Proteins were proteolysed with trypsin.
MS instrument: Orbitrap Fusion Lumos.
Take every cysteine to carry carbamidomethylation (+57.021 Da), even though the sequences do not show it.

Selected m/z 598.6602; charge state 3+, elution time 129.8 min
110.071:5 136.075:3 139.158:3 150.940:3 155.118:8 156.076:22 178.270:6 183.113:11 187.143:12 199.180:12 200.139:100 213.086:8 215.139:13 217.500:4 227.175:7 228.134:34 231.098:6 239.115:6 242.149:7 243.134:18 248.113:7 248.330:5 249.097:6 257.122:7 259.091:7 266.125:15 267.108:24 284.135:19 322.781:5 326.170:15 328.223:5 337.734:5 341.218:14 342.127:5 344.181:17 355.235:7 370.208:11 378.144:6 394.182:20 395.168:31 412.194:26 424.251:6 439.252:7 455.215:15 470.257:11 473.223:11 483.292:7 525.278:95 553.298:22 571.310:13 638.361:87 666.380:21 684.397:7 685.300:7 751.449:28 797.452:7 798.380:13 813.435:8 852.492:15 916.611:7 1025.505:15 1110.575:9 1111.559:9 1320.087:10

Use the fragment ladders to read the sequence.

The precursor has m/z 598.6602 and charge 3+, which gives a neutral mass of 1792.959 Da.

y series | from C-terminus | start H2O + H+ (19.018):
y1 156.076: +137.058 = H
y2 284.135: +128.059 = Q
y3 412.194: +128.059 = Q
y4 525.278: +113.084 = L/I
y5 638.361: +113.083 = L/I
y6 751.449: +113.088 = L/I
y7 852.492: +101.043 = T
y9 1110.575: +258.083 = a gap consistent with E + E
Subtract the last y ion from the whole peptide (MH+): 683.39 = a gap of unknown composition

b-ion ladder, read starting at the N-terminus, from a single proton (1.007):
b2 228.134: +227.127 = a gap, perhaps A + R, or L/I + N, or Q + V
b3 341.218: +113.084 = L/I
b4 470.257: +129.039 = E
b5 571.310: +101.053 = T
b6 684.397: +113.087 = L/I
b7 813.435: +129.038 = E

Given the precursor mass, the b ion at 813.435 and the y ion at 852.492 break bonds that are 129.05 apart: E

What the steps support is [gap 227.127]LETLEETLLLQQH; they leave the rest open. L = Leu or Ile.

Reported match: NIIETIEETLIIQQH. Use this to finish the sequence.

227.127 = NI (calculated 227.127)
Whole peptide: calculated 1792.957 Da, measured 1792.959.

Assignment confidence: 99%
Identified fragments:
m/z 156.08: y1
m/z 284.14: y2
m/z 412.19: y3
m/z 525.28: y4
m/z 638.36: y5
m/z 751.45: y6
m/z 852.49: y7
m/z 1110.58: y9
m/z 228.13: b2
m/z 341.22: b3
m/z 470.26: b4
m/z 571.31: b5
m/z 684.40: b6
m/z 813.44: b7
m/z 266.13: y2-H2O
m/z 267.11: y2-NH3
m/z 394.18: y3-H2O
m/z 395.17: y3-NH3
m/z 553.30: b5-H2O
m/z 666.38: b6-H2O
m/z 1025.51: b9-H2O
m/z 200.14: a2
m/z 187.14: internal TI-CO
m/z 199.18: internal II-CO
m/z 213.09: internal ET-H2O
m/z 215.14: internal TI
m/z 227.18: internal II
m/z 231.10: internal ET
m/z 242.15: internal IQ
m/z 243.13: internal IE
m/z 257.12: internal QQ
m/z 259.09: internal EE
m/z 326.17: internal IET-H2O
m/z 328.22: internal TLI
m/z 344.18: internal IET
m/z 355.24: internal IIQ
m/z 370.21: internal IQQ
m/z 473.22: internal ETIE
m/z 483.29: internal IIQQ
m/z 110.07: H immonium